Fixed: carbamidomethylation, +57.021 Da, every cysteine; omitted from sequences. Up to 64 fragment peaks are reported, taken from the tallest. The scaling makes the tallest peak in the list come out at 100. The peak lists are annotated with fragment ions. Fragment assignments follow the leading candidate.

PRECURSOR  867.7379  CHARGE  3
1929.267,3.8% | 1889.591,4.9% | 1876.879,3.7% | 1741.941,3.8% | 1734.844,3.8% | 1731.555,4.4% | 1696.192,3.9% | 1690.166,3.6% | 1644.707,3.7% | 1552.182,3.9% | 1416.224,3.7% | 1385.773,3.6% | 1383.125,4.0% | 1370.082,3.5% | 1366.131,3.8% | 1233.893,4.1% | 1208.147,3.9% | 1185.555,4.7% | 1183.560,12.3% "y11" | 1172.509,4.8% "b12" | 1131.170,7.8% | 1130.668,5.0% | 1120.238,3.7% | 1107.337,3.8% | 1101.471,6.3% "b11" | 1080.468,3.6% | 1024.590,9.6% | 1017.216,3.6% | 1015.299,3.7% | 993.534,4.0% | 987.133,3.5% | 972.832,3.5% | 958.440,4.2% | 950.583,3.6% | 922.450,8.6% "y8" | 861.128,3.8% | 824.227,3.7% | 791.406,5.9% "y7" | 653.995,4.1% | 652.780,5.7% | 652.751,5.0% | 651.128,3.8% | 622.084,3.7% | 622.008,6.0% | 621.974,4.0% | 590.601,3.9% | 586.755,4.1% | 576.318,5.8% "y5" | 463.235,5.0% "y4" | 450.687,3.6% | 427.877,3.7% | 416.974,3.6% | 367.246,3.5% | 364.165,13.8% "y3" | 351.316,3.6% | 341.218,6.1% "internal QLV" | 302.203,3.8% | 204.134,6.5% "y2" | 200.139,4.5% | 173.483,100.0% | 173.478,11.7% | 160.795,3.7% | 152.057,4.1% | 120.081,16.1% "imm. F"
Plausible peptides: {"EELVDTNGAGDAFVGGFMSQLVCGK": "90%"}
Monoisotopic mass: 2600.1887 Da
Share of listed intensity explained: 22%
Backbone bonds with an ion: 9 of 24
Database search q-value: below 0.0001
Protein match: Adenosine kinase (CHLRE_03g204601v5, A0A2K3DZ72)
Position in protein: 205-229
Protein's organism: Chlamydomonas reinhardtii
Order taken from the database: E1-D11, F13-V14, G15-F17, S19-Q20, G24-K25

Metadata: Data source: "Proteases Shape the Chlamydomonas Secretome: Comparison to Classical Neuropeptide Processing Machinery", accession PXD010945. In terms of species, the sample is from Chlamydomonas reinhardtii. Recorded for this sample: material: soluble secretome of mating gametes; extract: SDS-PAGE gel slice, tryptic digest. Proteolysis: trypsin. Fragmentation was carried out by HCD, with Orbitrap Fusion as the instrument.